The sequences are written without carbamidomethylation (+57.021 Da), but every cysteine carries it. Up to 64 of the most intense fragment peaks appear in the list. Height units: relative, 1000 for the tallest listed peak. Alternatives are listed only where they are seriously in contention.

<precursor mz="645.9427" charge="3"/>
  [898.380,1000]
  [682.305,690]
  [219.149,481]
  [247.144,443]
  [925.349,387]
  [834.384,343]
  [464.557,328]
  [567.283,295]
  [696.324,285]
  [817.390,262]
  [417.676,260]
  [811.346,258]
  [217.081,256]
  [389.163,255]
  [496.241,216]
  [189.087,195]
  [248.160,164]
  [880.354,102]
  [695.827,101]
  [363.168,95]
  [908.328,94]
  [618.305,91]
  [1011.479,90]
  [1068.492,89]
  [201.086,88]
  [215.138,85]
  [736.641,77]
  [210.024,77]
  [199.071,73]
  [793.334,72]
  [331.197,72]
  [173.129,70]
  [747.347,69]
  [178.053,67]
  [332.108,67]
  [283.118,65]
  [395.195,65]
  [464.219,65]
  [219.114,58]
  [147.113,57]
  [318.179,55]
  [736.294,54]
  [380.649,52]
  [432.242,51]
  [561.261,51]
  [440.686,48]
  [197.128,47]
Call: VFAENM[Oxidation]CGLSEDATM[Oxidation]TK
Confidence in the match: 99%
Cleavages seen: 13 of 16; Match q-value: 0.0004; Source protein: Myosin-binding protein C, slow-type (Mybpc1, A0A571BEN1); Location: 974-990; Taxon: Mus musculus; Observed mass: 1934.806 Da; Stretches of unproven order: V1-F2, E4-N5, M6-C7
Annotation: 147.113: y1, 248.160: y2, 395.195: y3, 496.241: y4, 567.283: y5, 682.305: y6, 811.346: y7, 898.380: y8, 1011.479: y9, 1068.492: y10, 247.144: b2, 318.179: b3, 561.261: b5, 925.349: b8, 331.197: y3-64, 432.242: y4-64, 618.305: y6-64, 747.347: y7-64, 793.334: y7-18, 834.384: y8-64, 880.354: y8-18, 440.686: y8-18(2+), 736.294: y13-18(2+), 908.328: b8-17, 219.149: a2, 189.087: int(SE-28), 199.071: int(SE-18), 201.086: int(AE), 217.081: int(SE), 219.114: int(FA), 332.108: int(SED)

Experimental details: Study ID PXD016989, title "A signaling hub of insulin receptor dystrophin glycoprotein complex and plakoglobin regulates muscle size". The sample was obtained from Mus musculus. Sample details: extract: anion exchange (Resource Q) protein complex fraction, SDS-PAGE lane in-gel digest. Proteins were subjected to digestion with trypsin. The instrument in this experiment was Q Exactive; ions were fragmented by HCD.